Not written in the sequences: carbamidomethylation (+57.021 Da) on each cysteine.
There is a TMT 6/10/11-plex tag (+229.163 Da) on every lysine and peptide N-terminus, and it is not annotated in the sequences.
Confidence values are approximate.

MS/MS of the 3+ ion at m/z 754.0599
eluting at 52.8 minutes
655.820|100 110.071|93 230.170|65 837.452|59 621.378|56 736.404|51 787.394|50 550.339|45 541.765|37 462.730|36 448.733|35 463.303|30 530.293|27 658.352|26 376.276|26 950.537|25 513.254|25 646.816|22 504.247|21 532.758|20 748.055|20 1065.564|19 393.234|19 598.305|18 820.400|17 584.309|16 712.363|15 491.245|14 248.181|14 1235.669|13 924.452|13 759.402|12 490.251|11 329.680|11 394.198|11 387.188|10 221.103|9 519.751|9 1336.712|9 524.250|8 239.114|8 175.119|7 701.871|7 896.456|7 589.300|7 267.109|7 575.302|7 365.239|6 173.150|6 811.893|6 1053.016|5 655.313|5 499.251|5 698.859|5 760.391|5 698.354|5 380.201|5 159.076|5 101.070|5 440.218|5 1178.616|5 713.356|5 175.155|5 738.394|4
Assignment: YHQEHTGLDLTDASSK (confidence 99%)
Elemental formula: C92[13C]8H156N24[15N]2O33
Mass error: +1.8 ppm
Explained intensity: 85%
Protein match: Apolipoprotein B (APOB, A0A8I3S4D1)
Residues: 3958-3973
Organism: Canis lupus
Measured neutral mass: 2259.158 Da
Ion assignments:
| m/z | ion |
|---|---|
| 101.070 | imm Q |
| 110.071 | imm H |
| 159.076 | int. TG |
| 221.103 | int. HT-H2O |
| 230.170 | tag ion |
| 239.114 | int. HT |
| 267.109 | int. EH |
| 329.680 | b_3²⁺ |
| 365.239 | a_1 |
| 376.276 | y_1 |
| 387.188 | int. TGLD |
| 393.234 | b_1 |
| 394.198 | b_4²⁺ |
| 462.730 | b_5²⁺ |
| 463.303 | y_2 |
| 504.247 | b_6-H2O²⁺ |
| 513.254 | b_6²⁺ |
| 530.293 | b_2 |
| 532.758 | b_7-H2O²⁺ |
| 541.765 | b_7²⁺ |
| 550.339 | y_3 |
| 589.300 | b_8-H2O²⁺ |
| 598.305 | b_8²⁺ |
| 621.378 | y_4 |
| 646.816 | b_9-H2O²⁺ |
| 655.820 | b_9²⁺ |
| 658.352 | b_3 |
| 712.363 | b_10²⁺ |
| 736.404 | y_5 |
| 748.055 | precursor-H2O³⁺ |
| 759.402 | a_4 |
| 787.394 | b_4 |
| 811.893 | b_12-NH3²⁺ |
| 820.400 | b_12²⁺ |
| 837.452 | y_6 |
| 896.456 | a_5 |
| 924.452 | b_5 |
| 950.537 | y_7 |
| 1065.564 | y_8 |
| 1235.669 | y_10 |
| 1336.712 | y_11 |

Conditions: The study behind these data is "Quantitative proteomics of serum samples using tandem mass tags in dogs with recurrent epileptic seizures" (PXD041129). The sample was sourced from Canis lupus. Sample details: material: serum. Peptides were generated by digestion with trypsin. The spectra were recorded on Q Exactive.